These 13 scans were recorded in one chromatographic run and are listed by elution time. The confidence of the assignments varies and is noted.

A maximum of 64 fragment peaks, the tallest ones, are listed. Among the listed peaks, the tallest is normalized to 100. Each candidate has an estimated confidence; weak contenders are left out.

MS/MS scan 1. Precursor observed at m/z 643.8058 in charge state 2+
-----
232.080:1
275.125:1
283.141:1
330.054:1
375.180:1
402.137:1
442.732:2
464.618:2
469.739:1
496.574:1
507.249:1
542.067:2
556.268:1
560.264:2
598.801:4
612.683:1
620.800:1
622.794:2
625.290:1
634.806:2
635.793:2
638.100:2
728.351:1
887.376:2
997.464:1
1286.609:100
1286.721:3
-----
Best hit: IC(+57.02)ERPAC(+57.02)PQR
Estimated probability: 90%
Could also be: none found
Protein: MerR-family transcriptional regulator (CCNA_01840, A0A0H3C8X6)
Species: Caulobacter vibrioides
Neutral mass: 1285.597 Da
Order not fixed by the main ion series: I1-C2, P5-A6, P8-R10
Fragment ions: y7^2 (442.732), y8^2 (507.249), y4 (560.264), precursor-18^2 (634.806), y6 (728.351), b7 (887.376), precursor (1286.609)

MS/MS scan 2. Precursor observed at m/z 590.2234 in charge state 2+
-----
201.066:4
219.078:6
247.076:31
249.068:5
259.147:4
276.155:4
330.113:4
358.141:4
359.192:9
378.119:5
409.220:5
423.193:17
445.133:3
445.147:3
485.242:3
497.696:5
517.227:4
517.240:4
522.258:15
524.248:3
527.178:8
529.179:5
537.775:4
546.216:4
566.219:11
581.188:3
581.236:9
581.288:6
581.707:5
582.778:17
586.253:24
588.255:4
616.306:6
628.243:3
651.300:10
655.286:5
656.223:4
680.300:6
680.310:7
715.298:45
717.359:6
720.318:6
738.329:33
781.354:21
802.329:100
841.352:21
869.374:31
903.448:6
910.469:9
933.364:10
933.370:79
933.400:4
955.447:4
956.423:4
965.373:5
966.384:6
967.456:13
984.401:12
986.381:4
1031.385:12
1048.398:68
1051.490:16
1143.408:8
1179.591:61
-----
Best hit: MDMSEYM(+15.99)EK
Estimated probability: 99%
Could also be: none found
Protein: Chaperone protein ClpB (clpB, Q9A9T4)
Species: Caulobacter vibrioides
Neutral mass: 1178.432 Da
Order not fixed by the main ion series: E8-K9
Fragment ions: a2 (219.078), b2 (247.076), y2 (276.155), y3-64 (359.192), b3 (378.119), y3 (423.193), y4-64 (522.258), SEYM(+15.99) internal (527.178), precursor-17^2 (581.707), y4 (586.253), y5-64 (651.300), y5 (715.298), y6-64 (738.329), y6 (802.329), y7-64 (869.374), y7 (933.370), y8-64 (984.401), y8-17 (1031.385), y8 (1048.398)
Probable second peptide in the scan: KPIADMDAYR (2+), giving y3 (409.220), y4 (524.248), y5 (655.286), y7 (841.352), y9 (1051.490)

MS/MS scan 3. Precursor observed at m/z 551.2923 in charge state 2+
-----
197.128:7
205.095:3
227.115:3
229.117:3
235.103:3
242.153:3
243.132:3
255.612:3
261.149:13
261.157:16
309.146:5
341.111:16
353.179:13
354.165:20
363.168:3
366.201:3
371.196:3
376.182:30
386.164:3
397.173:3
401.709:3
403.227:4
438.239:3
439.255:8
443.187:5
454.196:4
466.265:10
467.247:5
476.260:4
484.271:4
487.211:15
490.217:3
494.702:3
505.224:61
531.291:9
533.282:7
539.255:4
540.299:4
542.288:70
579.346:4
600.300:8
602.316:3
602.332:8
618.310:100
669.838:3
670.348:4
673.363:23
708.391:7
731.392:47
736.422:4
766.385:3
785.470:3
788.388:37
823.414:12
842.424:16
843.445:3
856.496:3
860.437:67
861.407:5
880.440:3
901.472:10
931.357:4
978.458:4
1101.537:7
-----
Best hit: QIEILEDGGK
Estimated probability: 99%
Could also be: none found
Protein: Aspartyl/glutamyl-tRNA(Asn/Gln) amidotransferase subunit B (gatB, Q9A5L1)
Species: Caulobacter vibrioides
Neutral mass: 1100.570 Da
Order not fixed by the main ion series: Q1-I2, G8-K10
Fragment ions: b2 (242.153), IE internal (243.132), y3 (261.157), b3-18 (353.179), b3-17 (354.165), y7^2 (366.201), b3 (371.196), y4 (376.182), b4-18 (466.265), b4-17 (467.247), b4 (484.271), y5-18 (487.211), y5 (505.224), precursor-18^2 (542.288), b5-18 (579.346), y6-18 (600.300), y6 (618.310), b6-18 (708.391), y7 (731.392), b7-18 (823.414), y8-18 (842.424), y8 (860.437), b8-18 (880.440)

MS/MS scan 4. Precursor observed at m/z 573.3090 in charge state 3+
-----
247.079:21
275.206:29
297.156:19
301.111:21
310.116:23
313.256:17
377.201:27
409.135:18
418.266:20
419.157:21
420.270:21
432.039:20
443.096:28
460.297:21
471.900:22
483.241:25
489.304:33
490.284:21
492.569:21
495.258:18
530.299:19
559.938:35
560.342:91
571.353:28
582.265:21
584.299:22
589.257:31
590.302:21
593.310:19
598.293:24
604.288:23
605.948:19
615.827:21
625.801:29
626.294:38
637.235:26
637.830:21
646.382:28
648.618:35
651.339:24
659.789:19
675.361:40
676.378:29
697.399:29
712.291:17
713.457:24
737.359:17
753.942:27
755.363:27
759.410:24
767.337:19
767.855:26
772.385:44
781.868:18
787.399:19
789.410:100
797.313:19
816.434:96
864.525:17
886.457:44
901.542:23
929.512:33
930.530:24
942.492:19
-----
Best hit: KVLM(+15.99)VGDGLNDAAALSK
Estimated probability: 99%
Could also be: none found
Protein: E1-E2 cation pump ATPase fixI (fixI, A0A0H3C6P0)
Species: Caulobacter vibrioides
Neutral mass: 1716.905 Da
Order not fixed by the main ion series: K1-M4, V5-D7, A14-K17
Fragment ions: a3 (313.256), y4 (418.266), M(+15.99)VGD internal (419.157), y5 (489.304), y6 (560.342), y13^2 (615.827), y7 (675.361), y15-17^2 (737.359), b7 (759.410), y8-17 (772.385), y8 (789.410), b8 (816.434), b9 (929.512), y10-17 (942.492)

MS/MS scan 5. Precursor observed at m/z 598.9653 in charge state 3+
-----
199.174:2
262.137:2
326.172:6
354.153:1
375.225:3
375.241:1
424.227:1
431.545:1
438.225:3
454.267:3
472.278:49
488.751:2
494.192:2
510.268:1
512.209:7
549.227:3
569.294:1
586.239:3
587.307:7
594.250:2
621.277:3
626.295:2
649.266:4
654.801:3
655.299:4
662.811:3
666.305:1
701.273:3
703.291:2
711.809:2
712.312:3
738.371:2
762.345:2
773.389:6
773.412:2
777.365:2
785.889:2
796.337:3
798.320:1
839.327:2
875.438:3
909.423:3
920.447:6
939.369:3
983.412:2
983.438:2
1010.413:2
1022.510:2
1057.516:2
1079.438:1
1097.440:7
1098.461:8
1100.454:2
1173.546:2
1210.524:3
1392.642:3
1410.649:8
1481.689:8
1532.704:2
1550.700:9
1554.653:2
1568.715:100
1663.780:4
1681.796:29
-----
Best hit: IISATHDHFWDPLDK
Estimated probability: 99%
Could also be: none found
Protein: Ferritin-like superfamily protein (CCNA_03593, A0A0H3CDI1)
Species: Caulobacter vibrioides
Neutral mass: 1793.874 Da
Order not fixed by the main ion series: H6-D7, D14-K15
Fragment ions: y2 (262.137), DPL internal (326.172), y3 (375.225), b8^2 (438.225), y4-18 (454.267), y4 (472.278), y5-18 (569.294), DHFW internal (586.239), y5 (587.307), y10^2 (655.299), b7 (738.371), y6 (773.389), b8 (875.438), y7 (920.447), b9 (1022.510), y8 (1057.516), y11-18 (1392.642), y11 (1410.649), y12 (1481.689), y13-18 (1550.700), y13 (1568.715), y14-18 (1663.780), y14 (1681.796)

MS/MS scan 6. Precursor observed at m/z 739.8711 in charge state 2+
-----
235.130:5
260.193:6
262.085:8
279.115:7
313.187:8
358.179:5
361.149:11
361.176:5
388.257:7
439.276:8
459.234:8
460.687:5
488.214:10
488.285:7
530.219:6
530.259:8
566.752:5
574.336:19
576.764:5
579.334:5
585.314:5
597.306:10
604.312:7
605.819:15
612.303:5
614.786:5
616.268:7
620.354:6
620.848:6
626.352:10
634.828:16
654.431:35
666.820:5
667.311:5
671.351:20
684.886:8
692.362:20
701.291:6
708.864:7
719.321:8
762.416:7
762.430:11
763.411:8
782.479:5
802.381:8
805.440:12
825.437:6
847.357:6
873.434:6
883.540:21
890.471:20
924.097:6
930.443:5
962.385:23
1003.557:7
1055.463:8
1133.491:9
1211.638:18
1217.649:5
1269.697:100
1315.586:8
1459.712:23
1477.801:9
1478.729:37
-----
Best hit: M(+15.99)NVDLQSTWQLK
Estimated probability: 90%
Could also be: none found
Protein: TonB-dependent outer membrane receptor (CCNA_01155, A0A0H3C8S1)
Species: Caulobacter vibrioides
Neutral mass: 1477.728 Da
Order not fixed by the main ion series: M1-N2, S7-T8, L11-K12
Fragment ions: y2 (260.193), b2 (262.085), b3 (361.149), y3 (388.257), y4 (574.336), y6 (762.416), y7-17 (873.434), y7 (890.471), y8 (1003.557), y10 (1217.649), b11-17 (1315.586), precursor (1478.729)

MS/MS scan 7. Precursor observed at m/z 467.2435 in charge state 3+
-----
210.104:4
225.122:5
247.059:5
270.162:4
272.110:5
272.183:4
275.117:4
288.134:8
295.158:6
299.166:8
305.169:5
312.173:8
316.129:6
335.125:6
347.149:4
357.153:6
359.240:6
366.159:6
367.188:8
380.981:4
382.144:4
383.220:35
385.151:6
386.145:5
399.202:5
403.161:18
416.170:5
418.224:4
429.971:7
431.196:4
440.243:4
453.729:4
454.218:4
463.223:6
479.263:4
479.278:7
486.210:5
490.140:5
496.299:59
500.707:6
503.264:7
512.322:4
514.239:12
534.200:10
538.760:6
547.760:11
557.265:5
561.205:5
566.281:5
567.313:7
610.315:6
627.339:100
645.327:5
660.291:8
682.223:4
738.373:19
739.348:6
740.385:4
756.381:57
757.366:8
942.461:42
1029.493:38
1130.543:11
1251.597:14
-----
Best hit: LGVTSWEMIAHR
Estimated probability: 99%
Could also be: none found
Protein: RarD family membrane permease (CCNA_00254, A0A0H3C451)
Species: Caulobacter vibrioides
Neutral mass: 1398.709 Da
Order not fixed by the main ion series: L1-V3, I9-R12
Fragment ions: WE-28 internal (288.134), WE internal (316.129), SWE-18 internal (385.151), SWE internal (403.161), y7-17^2 (463.223), y4 (496.299), SWEM internal (534.200), y9-17^2 (557.265), y5-17 (610.315), y5 (627.339), y6-18 (738.373), y6-17 (739.348), y6 (756.381), y7 (942.461), y8 (1029.493), y9 (1130.543)

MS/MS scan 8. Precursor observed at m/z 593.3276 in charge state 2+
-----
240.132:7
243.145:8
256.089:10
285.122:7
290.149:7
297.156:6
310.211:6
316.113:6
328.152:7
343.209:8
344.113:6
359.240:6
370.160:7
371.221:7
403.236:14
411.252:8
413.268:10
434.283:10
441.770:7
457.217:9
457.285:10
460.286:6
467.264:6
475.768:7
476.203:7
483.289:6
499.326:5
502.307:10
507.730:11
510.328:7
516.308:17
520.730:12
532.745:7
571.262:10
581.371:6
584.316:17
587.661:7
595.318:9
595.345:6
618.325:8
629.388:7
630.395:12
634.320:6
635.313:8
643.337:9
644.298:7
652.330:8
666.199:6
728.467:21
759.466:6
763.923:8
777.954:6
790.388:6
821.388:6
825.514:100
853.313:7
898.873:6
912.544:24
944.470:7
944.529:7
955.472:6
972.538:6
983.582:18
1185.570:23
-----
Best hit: DSASPVIILDR
Estimated probability: 99%
Could also be: none found
Protein: TonB-dependent outer membrane receptor (CCNA_02792, A0A0H3CBJ1)
Species: Caulobacter vibrioides
Neutral mass: 1184.641 Da
Order not fixed by the main ion series: D1-S2, D10-R11
Fragment ions: b3-18 (256.089), y2 (290.149), PVI internal (310.211), y3 (403.236), y7^2 (413.268), y9-18^2 (483.289), y4 (516.308), precursor-18^2 (584.316), y5 (629.388), b7-18 (652.330), y6 (728.467), y7 (825.514), y8 (912.544), y9 (983.582)

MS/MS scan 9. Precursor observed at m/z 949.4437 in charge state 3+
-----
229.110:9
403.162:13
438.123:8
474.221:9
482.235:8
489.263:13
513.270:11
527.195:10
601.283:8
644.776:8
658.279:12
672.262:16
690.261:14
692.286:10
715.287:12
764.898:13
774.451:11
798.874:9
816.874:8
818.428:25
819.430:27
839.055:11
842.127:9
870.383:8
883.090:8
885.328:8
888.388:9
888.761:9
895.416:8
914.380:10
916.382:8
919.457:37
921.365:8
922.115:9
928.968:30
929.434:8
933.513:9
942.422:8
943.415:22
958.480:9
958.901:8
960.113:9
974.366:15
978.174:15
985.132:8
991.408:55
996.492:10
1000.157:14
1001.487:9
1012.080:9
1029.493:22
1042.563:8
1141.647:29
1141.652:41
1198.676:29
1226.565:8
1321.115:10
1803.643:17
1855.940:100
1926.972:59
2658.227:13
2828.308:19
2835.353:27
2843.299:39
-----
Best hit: SNNSSAETEAPETTGGDGPLLDLTDAGVK
Estimated probability: 90%
Could also be: none found
Protein: RNA polymerase sigma factor RpoD (rpoD, P52324)
Species: Caulobacter vibrioides
Neutral mass: 2845.309 Da
Order not fixed by the main ion series: S1-S4, S5-E7, T8-E9, P11-T13, T14-D17, P19-L21, D22-T24, D25-K29
Fragment ions: b4 (403.162), y5 (489.263), b7-18 (672.262), b7 (690.261), y16^2 (764.898), y8 (818.428), y19-18^2 (919.457), b10-17 (974.366), b10 (991.408), y11 (1141.647), y12 (1198.676), y19 (1855.940), y20 (1926.972)

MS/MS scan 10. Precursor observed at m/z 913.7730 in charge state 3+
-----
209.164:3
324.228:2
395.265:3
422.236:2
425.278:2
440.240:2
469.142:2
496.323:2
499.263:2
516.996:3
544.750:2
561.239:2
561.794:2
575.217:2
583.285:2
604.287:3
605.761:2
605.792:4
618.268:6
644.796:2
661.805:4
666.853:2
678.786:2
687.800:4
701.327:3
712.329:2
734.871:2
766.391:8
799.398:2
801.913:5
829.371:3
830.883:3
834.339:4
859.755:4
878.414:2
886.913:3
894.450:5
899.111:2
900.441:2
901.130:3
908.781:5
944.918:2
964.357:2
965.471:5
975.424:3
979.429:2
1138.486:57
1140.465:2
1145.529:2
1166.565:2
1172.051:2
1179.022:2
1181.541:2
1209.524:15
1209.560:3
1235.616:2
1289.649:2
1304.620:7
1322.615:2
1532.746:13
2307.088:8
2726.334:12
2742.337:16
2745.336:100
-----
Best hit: AYAEGDRETLTPLLAPDVM(+15.99)DNFER
Estimated probability: 60%
Could also be: none found
Neutral mass: 2738.297 Da
Fragment ions: PLL internal (324.228), PLLA internal (395.265), LTPL internal (425.278), b10-18^2 (544.750), y9-17^2 (561.239), b11^2 (604.287), y11^2 (661.805), b9-18 (975.424), y9 (1138.486), y10-64 (1145.529), y10 (1209.524), b22-18^2 (1209.560), b12 (1304.620), y11 (1322.615), y13 (1532.746)

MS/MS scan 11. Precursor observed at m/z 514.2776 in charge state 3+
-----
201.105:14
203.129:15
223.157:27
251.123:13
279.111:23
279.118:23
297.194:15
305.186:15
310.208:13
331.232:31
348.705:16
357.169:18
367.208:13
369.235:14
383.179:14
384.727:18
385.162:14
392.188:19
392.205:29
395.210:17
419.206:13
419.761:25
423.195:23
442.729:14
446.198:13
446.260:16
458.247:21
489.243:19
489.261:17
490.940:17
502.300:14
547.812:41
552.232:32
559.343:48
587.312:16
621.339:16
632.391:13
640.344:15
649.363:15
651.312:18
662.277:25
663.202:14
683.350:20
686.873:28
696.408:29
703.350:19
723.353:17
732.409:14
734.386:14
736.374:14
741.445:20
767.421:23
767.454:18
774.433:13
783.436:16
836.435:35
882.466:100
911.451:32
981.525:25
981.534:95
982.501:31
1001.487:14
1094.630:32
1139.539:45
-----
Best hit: APMFLVDAHIDAIK
Estimated probability: 99%
Could also be: none found
Protein: Hpt domain-containing protein (CCNA_01278, A0A0H3C6Y4)
Species: Caulobacter vibrioides
Neutral mass: 1539.811 Da
Order not fixed by the main ion series: A1-P2, D7-A8, A12-K14
Fragment ions: y3 (331.232), y6^2 (348.705), VDAH internal (423.195), y4 (446.260), y12^3 (458.247), y10^2 (547.812), y5 (559.343), y11^2 (621.339), y12^2 (686.873), y6 (696.408), PMFLVD internal (703.350), y8 (882.466), y9 (981.534), y10 (1094.630)

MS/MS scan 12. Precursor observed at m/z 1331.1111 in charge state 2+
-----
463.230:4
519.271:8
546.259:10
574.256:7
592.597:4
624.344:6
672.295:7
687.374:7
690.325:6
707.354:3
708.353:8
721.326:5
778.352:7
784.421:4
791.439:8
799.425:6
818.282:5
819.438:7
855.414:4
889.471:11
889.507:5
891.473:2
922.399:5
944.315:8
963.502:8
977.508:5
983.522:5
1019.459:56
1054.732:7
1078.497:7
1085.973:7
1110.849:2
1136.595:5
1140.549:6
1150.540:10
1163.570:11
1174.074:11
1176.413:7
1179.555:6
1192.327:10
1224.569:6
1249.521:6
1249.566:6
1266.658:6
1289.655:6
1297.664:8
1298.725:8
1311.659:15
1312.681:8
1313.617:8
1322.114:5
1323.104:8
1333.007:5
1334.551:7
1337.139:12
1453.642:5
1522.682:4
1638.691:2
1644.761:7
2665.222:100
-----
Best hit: LTTM(+15.99)ELIASYC(+57.02)LTEPGSGSDAAAMR
Estimated probability: 90%
Could also be: none found
Protein: Acyl-CoA dehydrogenase, short-chain specific (CCNA_01412, A0A0H3C6G8)
Species: Caulobacter vibrioides
Neutral mass: 2660.208 Da
Order not fixed by the main ion series: L1-M4, E5-A8, S9-Y10, C11-L12, T13-E14, G16-S17, S19-D20, A21-R25
Fragment ions: b4 (463.230), y5 (519.271), b5-18 (574.256), y7 (721.326), y8 (778.352), b8 (889.471), y10 (922.399), y11 (1019.459), y13 (1249.566), precursor-18^2 (1322.114), y15 (1522.682)

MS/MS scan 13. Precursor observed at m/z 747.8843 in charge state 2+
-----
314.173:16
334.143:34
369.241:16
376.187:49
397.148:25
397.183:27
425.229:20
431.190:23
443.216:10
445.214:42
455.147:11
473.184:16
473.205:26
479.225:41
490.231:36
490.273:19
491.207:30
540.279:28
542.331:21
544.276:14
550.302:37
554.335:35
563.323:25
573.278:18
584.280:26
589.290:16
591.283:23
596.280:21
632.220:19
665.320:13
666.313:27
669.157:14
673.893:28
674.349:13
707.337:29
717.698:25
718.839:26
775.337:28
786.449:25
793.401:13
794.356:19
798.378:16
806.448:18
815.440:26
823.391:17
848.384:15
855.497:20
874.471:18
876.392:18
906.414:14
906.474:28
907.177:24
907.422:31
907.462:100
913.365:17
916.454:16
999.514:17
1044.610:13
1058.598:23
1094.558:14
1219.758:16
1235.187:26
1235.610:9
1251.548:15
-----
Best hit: FLDNVLQDFIDR
Estimated probability: 90%
Could also be: none found
Protein: Ribonucleoside-diphosphate reductase (CCNA_03607, A0A0H3CC10)
Species: Caulobacter vibrioides
Neutral mass: 1493.754 Da
Order not fixed by the main ion series: L2-D3, L6-Q7, F9-R12
Fragment ions: b3 (376.187), b4-17 (473.205), b4 (490.231), y4 (550.302), b5 (589.290), y5 (665.320), y11^2 (674.349), y7 (906.474)

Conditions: The sample was taken from Caulobacter vibrioides NA1000. The sample: strain: NA1000; material: whole cells. The protein sample was treated with trypsin for digestion. The peptides were measured on timsTOF Pro.